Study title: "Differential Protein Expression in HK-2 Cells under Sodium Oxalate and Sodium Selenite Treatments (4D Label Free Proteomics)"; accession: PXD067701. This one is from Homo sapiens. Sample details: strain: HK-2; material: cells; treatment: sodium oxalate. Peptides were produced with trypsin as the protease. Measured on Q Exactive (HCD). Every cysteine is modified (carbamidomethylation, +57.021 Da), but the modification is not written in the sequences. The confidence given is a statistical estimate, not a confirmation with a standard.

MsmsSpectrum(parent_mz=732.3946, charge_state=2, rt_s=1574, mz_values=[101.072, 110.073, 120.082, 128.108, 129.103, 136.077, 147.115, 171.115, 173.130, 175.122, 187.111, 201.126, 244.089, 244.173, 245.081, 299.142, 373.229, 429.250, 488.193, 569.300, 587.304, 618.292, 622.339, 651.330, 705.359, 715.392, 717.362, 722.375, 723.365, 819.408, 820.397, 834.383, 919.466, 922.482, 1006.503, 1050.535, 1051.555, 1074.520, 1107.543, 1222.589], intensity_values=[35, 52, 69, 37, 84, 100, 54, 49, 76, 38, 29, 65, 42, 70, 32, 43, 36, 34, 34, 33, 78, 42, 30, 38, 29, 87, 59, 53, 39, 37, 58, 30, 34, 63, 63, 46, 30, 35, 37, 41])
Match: VSVQQSLAAYNQR [90%]
Modified residues: none
Formula: C62H102N20O21
Calculated mass: 1462.7528 Da
Mass error: +14.9 ppm
Protein: Programmed cell death 6-interacting protein (PDCD6IP, Q8WUM4)
Precursor neutral mass: 1462.775 Da
Matched peaks:
175.122 → y1
651.330 → y5
722.375 → y6
922.482 → y8
1050.535 → y9
187.111 → b2
101.072 → imm. Q
136.077 → imm. Y